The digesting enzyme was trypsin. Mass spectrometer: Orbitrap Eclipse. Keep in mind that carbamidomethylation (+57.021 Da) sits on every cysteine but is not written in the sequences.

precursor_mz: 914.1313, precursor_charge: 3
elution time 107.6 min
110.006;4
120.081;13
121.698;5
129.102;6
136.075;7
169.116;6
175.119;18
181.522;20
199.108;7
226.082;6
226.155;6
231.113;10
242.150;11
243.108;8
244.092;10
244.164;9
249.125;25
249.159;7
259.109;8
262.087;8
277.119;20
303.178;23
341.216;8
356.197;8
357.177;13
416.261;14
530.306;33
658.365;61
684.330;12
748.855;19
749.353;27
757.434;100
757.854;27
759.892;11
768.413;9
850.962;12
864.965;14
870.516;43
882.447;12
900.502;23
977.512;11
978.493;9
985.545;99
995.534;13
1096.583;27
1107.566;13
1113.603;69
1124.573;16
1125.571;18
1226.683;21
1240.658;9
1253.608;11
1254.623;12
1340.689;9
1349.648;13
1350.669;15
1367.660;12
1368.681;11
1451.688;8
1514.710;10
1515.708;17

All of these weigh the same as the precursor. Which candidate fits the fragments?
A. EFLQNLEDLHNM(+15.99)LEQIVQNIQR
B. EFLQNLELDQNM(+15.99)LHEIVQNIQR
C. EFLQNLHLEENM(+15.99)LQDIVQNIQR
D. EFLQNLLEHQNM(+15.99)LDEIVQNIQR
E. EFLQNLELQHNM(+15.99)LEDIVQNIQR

EFLQNLHLEENM(+15.99)LQDIVQNIQR (C). Number of matched b and y ions: 8 for A, 8 for B, 19 for C, 9 for D and 9 for E.

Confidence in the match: 99%
Labelled peaks: 175.12 [y1 +R] | 303.18 [y2 +Q] | 416.26 [y3 +I] | 530.31 [y4 +N] | 658.37 [y5 +Q] | 757.43 [y6 +V] | 870.52 [y7 +I] | 985.55 [y8 +D] | 1113.60 [y9 +Q] | 1226.68 [y10 +L] | 277.12 [b2 +EF] | 882.45 [b7] | 995.53 [b8 +L] | 1124.57 [b9 +E] | 1253.61 [b10 +E] | 1367.66 [b11 +N] | 684.33 [b11^2+] | 1514.71 [b12 +M(+15.99)] | 757.85 [b12^2+] | 1096.58 [y9-NH3] | 259.11 [b2-H2O] | 977.51 [b8-H2O] | 1349.65 [b11-H2O] | 748.86 [b12-H2O^2+] | 249.13 [a2] | 226.08 [int. EN-H2O] | 242.15 [int. LQ] | 243.11 [int. QN] | 244.09 [int. EN] | 262.09 [int. NM(+15.99)] | 341.22 [int. IVQ] | 357.18 [int. LQD] | 120.08 [imm F] | 749.35 [b12-H2O^2+ iso1] | 1125.57 [b9 iso1] | 1515.71 [b12 iso1]